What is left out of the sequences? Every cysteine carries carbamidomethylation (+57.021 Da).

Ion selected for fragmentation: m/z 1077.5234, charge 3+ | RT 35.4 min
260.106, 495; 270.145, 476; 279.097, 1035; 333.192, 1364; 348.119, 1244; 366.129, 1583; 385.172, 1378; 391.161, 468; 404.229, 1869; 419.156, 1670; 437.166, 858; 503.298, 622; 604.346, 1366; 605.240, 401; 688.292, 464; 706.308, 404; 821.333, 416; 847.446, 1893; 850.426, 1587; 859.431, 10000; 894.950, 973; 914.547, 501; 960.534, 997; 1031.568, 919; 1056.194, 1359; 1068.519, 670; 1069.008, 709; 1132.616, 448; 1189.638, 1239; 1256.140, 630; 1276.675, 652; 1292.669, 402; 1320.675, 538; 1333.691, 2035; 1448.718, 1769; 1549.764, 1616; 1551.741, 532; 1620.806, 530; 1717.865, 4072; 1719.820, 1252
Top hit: MQM(ox)ALESVDHTAASIEEEAEKIQANELVK [tentative]
Precursor neutral mass: 3229.548 Da
Peak annotations: 260.106 b2; 914.547 y8; 1056.194 prec-CH4SO 3+; 1256.140 y23 2+; 1320.675 y24 2+
Likely co-fragmented peptide: YDSAPATDGSGTALGWTVAWK (2+, m/z 1077.51): 279.097 b2; 333.192 y2; 366.129 b3; 404.229 y3; 437.166 b4; 503.298 y4; 604.346 y5; 706.308 b7; 821.333 b8; 847.446 y7; 960.534 y8; 1031.568 y9; 1132.616 y10; 1189.638 y11; 1276.675 y12; 1333.691 y13; 1448.718 y14; 1549.764 y15; 1620.806 y16; 1717.865 y17

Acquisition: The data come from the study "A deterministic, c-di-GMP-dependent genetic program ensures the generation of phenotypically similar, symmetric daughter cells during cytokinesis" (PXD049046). In terms of species, the sample is from Myxococcus xanthus. Experimental condition: material: cells; treatment: biotin 100 µM and cephalexin 35 µg/ml; time: 4 h; medium: 1% CTT liquid medium; extract: streptavidin enrichment of biotinylated proteins, on-bead tryptic digest. Digested with trypsin. Spectra were recorded on Orbitrap Exploris 480 using HCD fragmentation.